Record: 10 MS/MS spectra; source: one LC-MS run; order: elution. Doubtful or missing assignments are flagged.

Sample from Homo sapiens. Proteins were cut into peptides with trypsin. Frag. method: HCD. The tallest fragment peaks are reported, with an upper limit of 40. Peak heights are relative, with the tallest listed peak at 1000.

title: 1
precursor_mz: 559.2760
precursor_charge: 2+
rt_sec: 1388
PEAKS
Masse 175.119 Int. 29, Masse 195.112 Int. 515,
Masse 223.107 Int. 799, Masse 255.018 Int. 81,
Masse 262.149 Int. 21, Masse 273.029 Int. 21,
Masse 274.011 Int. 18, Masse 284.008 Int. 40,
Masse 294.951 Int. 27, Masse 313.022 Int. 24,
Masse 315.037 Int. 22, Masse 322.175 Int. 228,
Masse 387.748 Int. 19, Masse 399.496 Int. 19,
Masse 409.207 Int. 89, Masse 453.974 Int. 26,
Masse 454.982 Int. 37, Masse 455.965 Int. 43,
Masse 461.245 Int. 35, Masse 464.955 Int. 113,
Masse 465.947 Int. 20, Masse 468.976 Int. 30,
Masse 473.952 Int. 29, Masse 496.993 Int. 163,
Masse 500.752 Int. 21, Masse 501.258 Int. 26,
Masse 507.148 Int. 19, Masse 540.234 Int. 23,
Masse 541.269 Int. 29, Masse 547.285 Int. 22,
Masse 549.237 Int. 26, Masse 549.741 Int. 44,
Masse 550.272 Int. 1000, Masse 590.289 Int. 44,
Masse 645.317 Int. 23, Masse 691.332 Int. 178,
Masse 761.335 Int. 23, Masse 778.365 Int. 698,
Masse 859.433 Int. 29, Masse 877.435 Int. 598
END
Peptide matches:
  (+42.01)-TPVSTEQASR (confidence 0.99)
Order taken from the database: T1-P2, Q7-A8
Assigned peaks:
175.119: y1
223.107: b2-H2O
262.149: y2
322.175: b3-H2O
409.207: b4-H2O
461.245: y4
550.272: precursor-H2O^2+
590.289: y5
691.332: y6
761.335: y7-NH3
778.365: y7
859.433: y8-H2O
877.435: y8

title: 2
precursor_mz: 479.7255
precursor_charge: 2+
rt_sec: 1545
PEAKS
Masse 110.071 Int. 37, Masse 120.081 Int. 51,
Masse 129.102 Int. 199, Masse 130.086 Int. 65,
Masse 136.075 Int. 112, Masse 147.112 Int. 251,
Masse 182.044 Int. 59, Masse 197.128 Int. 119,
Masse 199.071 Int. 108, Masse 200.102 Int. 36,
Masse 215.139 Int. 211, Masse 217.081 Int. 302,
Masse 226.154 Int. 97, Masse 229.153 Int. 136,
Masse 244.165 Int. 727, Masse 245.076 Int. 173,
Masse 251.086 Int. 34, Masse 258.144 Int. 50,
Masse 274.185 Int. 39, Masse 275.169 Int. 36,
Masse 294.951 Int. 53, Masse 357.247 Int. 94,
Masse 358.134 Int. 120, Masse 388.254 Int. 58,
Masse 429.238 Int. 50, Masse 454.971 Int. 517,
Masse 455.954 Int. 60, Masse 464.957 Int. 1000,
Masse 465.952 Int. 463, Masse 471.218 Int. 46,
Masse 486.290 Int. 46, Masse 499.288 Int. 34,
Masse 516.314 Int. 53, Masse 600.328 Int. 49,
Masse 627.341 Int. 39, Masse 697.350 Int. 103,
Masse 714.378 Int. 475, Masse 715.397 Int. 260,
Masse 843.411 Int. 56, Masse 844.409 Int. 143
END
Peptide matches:
  N(+0.98)ENNELPK (confidence 0.99)
Order taken from the database: none
Assigned peaks:
129.102: y1-H2O
130.086: y1-NH3
147.112: y1
217.081: a2
226.154: y2-H2O
244.165: y2
245.076: b2
357.247: y3
358.134: int(ENN)
471.218: precursor-NH3^2+
486.290: y4
600.328: y5
697.350: y6-NH3
714.378: y6
843.411: y7

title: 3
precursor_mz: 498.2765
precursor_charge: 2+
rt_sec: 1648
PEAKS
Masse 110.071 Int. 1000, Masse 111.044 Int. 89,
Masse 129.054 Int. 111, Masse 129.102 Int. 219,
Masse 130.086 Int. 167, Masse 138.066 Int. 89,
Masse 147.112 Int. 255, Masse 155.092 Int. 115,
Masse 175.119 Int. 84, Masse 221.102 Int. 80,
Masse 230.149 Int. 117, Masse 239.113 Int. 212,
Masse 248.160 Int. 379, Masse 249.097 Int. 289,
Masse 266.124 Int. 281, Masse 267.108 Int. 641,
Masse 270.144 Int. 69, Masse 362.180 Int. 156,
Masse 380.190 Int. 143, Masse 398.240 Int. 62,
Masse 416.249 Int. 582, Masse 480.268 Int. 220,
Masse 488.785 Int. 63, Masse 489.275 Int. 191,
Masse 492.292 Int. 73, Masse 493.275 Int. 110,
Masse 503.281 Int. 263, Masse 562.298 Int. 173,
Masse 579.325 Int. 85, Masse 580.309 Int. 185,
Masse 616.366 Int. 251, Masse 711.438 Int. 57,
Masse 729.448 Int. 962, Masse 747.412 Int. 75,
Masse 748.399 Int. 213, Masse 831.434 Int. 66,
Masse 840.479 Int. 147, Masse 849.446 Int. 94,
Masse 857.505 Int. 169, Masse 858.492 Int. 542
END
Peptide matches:
  HQ(+0.98)LLSPATK (confidence 0.99)
Order taken from the database: P6-A7
Assigned peaks:
110.071: immonium H
129.102: y1-H2O
130.086: y1-NH3
147.112: y1
230.149: y2-H2O
239.113: a2
248.160: y2
249.097: b2-H2O
267.108: b2
270.144: int(PAT)
362.180: b3-H2O
380.190: b3
398.240: y4-H2O
416.249: y4
489.275: precursor-H2O^2+
493.275: b4
503.281: y5
562.298: b5-H2O
580.309: b5
616.366: y6
711.438: y7-H2O
729.448: y7
748.399: b7
831.434: b8-H2O
840.479: y8-H2O
849.446: b8
858.492: y8

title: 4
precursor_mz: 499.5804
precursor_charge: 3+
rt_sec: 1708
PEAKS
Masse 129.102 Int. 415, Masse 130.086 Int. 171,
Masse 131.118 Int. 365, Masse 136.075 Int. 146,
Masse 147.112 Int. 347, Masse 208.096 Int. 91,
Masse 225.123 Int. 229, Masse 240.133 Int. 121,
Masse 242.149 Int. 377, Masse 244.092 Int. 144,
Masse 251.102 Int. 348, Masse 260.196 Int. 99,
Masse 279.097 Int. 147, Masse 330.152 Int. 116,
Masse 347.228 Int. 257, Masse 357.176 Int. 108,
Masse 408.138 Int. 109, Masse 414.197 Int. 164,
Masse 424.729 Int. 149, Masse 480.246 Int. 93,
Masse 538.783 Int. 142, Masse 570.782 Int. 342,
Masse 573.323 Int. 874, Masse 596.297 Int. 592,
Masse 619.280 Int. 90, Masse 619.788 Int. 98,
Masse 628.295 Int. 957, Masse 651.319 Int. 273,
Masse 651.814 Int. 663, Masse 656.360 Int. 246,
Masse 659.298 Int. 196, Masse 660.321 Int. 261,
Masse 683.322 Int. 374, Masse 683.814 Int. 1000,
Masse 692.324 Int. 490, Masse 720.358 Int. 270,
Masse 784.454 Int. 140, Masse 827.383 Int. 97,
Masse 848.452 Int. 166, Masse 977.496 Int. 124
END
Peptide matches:
  IQDYEKM(+15.99)PESIK (confidence 0.99)
Order taken from the database: P8-E9
Assigned peaks:
129.102: y1-H2O
130.086: y1-NH3
136.075: immonium Y
147.112: y1
225.123: b2-NH3
242.149: b2
244.092: int(QD)
251.102: int(DY-CO)
260.196: y2
279.097: int(DY)
347.228: y3
357.176: b3
408.138: int(DYE)
424.729: y7^2+
480.246: y8-H2O^2+
538.783: y9-CH4SO^2+
570.782: y9^2+
573.323: y5
596.297: y10-CH4SO^2+
619.788: y10-NH3^2+
628.295: y10^2+
656.360: y6-CH4SO
660.321: y11-CH4SO^2+
683.322: y11-H2O^2+
683.814: y11-NH3^2+
692.324: y11^2+
720.358: y6
784.454: y7-CH4SO
848.452: y7
977.496: y8

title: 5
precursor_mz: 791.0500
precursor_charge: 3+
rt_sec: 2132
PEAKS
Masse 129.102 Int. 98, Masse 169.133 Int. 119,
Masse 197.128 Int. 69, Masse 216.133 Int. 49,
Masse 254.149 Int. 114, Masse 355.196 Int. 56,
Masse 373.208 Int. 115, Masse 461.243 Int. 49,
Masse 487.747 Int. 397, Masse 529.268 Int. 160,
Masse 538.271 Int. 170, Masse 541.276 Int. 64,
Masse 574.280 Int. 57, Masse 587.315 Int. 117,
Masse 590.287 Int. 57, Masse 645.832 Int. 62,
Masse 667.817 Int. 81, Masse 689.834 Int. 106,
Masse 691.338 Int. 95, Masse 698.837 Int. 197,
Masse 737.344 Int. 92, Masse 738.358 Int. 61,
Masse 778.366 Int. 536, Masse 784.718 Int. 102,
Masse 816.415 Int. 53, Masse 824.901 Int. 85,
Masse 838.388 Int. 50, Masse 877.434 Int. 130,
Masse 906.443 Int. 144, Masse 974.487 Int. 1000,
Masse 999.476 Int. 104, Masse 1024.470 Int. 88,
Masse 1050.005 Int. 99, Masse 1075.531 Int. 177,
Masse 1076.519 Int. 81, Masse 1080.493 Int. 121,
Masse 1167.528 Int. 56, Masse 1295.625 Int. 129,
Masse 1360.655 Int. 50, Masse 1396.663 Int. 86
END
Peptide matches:
  GTITWYKDDSKTPVSTEQASR with an M+1 precursor (confidence 0.90)
Order taken from the database: G1-I3, K7-D9, Q18-R21
Assigned peaks:
169.133: int(PV-CO)
197.128: int(PV)
216.133: int(SK)
254.149: b3-H2O
355.196: b4-H2O
373.208: b4
461.243: y4
487.747: y9^2+
529.268: y10-H2O^2+
538.271: y10^2+
541.276: b5-H2O
590.287: y5
645.832: y12^2+
689.834: b12-H2O^2+
691.338: y6
698.837: b12^2+
738.358: b13-H2O^2+
778.366: y7
784.718: precursor-H2O^3+
824.901: y15^2+
877.434: y8
906.443: y16^2+
974.487: y9
999.476: y17^2+
1050.005: y18^2+
1075.531: y10
1080.493: b9
1167.528: b10
1295.625: b11
1396.663: b12

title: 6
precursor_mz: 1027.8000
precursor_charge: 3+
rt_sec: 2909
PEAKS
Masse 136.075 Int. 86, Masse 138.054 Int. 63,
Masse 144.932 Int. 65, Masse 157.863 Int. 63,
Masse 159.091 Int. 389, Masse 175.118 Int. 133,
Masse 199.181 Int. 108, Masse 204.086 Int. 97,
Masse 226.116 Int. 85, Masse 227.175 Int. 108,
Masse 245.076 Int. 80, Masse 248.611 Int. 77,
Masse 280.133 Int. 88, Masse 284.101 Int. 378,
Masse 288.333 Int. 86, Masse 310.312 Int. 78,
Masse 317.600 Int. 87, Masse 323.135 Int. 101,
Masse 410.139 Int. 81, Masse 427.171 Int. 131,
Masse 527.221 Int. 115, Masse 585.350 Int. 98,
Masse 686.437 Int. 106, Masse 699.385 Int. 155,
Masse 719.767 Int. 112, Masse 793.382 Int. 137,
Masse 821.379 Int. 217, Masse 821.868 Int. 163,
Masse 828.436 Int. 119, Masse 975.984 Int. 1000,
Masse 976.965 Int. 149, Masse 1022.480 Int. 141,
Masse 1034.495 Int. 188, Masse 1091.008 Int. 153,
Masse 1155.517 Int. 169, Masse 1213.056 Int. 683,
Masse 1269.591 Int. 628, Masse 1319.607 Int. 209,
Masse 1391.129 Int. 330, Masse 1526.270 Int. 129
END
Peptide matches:
  WNGSVIDEDDPVLGEDYYSVENPANKR (confidence 0.90)
Order taken from the database: W1-N2, G3-V5, P11-L13, G14-V20, P23-K26
Assigned peaks:
136.075: immonium Y
159.091: immonium W
175.118: y1
245.076: int(DE)
284.101: b2-NH3
427.171: b4-H2O
527.221: b5-NH3
585.350: y5
699.385: y6
821.379: y14^2+
828.436: y7
975.984: y17^2+
1091.008: y19^2+
1155.517: y20^2+
1213.056: y21^2+
1269.591: y22^2+
1391.129: y25^2+

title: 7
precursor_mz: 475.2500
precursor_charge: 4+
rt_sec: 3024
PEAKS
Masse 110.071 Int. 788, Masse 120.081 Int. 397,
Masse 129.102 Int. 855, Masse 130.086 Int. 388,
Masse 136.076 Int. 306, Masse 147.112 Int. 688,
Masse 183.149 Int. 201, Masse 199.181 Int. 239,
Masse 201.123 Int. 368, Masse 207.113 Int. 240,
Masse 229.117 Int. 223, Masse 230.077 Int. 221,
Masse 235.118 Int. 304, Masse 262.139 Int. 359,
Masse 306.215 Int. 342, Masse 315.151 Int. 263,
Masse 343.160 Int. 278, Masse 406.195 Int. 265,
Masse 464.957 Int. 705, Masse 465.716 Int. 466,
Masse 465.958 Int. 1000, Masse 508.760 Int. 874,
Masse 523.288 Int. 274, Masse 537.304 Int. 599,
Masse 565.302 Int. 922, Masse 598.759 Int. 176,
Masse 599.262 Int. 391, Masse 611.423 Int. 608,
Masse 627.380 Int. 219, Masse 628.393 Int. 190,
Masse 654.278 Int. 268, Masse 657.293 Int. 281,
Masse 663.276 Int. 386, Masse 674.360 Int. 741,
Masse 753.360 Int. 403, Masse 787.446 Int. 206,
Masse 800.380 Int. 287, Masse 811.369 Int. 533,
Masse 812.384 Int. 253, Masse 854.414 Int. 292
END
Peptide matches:
  (+42.01)-DC(+57.02)KPLLLDNIHFSGVK (confidence 0.90)
Order taken from the database: D1-L6, D8-N9, F12-V15
Assigned peaks:
110.071: immonium H
120.081: immonium F
129.102: y1-H2O
130.086: y1-NH3
147.112: y1
343.160: int(LDN)
508.760: y9^2+
537.304: y5
565.302: y10^2+
674.360: y6
787.446: y7

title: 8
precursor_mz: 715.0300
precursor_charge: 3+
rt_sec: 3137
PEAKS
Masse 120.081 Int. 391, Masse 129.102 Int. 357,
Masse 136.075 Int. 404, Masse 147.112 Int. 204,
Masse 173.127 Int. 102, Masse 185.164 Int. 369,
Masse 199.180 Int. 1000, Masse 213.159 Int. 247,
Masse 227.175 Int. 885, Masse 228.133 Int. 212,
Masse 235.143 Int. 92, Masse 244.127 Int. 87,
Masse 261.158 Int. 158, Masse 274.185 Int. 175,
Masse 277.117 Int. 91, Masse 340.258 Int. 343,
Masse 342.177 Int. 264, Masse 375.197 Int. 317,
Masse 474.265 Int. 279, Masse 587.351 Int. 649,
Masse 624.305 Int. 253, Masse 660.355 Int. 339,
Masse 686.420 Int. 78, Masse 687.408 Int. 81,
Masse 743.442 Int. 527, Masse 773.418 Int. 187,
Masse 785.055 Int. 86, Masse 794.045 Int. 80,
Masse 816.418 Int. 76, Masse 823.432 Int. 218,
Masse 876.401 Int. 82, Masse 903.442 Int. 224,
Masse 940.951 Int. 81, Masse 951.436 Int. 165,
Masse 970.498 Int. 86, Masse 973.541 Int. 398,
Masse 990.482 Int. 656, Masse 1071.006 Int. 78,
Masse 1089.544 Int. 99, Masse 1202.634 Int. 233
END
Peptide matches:
  KDGVFLYFEDNAGVIVNNK with an M+1 precursor (confidence 0.60)
  KDGVFLYFEDN(+0.98)AGVIVNNK (confidence 0.30)
A deamidated peptide is hard to tell from a heavier isotope of the unmodified one.
Assigned peaks, taking the likeliest candidate:
120.081: immonium F
129.102: y1-H2O
136.075: immonium Y
147.112: y1
228.133: int(AGV)
244.127: b2
261.158: y2
342.177: int(NAGV)
375.197: y3
474.265: y4
587.351: y5
686.420: y6
743.442: y7
823.432: b7
970.498: b8

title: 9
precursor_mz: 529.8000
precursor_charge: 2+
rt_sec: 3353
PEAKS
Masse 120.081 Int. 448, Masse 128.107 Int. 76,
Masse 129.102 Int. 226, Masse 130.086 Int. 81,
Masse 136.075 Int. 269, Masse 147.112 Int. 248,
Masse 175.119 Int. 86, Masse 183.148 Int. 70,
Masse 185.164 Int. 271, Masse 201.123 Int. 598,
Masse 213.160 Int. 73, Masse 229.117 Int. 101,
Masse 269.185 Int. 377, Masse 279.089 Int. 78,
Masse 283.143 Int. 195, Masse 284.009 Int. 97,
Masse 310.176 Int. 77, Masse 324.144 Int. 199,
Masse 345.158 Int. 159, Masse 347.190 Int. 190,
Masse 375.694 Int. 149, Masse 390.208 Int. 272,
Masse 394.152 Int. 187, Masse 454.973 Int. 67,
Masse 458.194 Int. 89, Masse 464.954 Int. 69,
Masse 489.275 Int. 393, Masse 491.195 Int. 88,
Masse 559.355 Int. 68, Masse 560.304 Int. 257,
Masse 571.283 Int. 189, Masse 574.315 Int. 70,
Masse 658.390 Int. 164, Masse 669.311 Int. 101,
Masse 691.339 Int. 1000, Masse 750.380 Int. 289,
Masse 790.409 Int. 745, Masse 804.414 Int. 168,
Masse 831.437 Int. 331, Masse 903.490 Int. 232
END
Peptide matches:
  (+42.01)-LIVMNVAEK (confidence 0.99)
Order taken from the database: N5-V6, A7-E8
Assigned peaks:
128.107: a1
129.102: y1-H2O
130.086: y1-NH3
147.112: y1
269.185: b2
345.158: int(VMN)
347.190: y3
560.304: y5
691.339: y6
790.409: y7
903.490: y8

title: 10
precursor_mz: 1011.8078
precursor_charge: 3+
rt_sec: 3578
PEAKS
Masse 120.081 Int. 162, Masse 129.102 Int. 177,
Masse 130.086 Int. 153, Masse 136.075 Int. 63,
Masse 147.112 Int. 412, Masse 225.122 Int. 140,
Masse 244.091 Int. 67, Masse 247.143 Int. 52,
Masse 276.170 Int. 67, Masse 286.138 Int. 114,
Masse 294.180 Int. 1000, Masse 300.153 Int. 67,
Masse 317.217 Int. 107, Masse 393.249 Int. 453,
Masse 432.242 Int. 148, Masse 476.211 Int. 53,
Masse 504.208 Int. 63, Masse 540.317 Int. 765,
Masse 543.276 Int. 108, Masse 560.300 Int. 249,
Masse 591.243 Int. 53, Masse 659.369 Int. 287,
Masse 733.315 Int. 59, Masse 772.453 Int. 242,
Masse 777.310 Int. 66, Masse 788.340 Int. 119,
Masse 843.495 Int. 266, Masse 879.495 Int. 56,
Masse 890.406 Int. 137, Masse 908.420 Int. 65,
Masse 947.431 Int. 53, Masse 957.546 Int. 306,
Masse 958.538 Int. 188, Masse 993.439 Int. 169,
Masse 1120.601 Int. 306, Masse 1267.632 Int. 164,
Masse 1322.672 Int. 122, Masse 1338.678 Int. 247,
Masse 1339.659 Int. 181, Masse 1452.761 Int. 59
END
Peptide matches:
  ETSGFSWLGGSSEEQIAM(+15.99)YNALVQDGIK (confidence 0.90)
Order taken from the database: E1-L8, G9-I16, G26-I27
Assigned peaks:
120.081: immonium F
129.102: y1-H2O
130.086: y1-NH3
136.075: immonium Y
147.112: y1
244.091: int(QD)
286.138: int(DGI)
317.217: y3
432.242: y4
504.208: b5-H2O
543.276: y5-NH3
560.300: y5
591.243: b6-H2O
659.369: y6
772.453: y7
777.310: b7-H2O
843.495: y8
890.406: b8-H2O
908.420: b8
947.431: b9-H2O
957.546: y9
1120.601: y10
1267.632: y11
1338.678: y12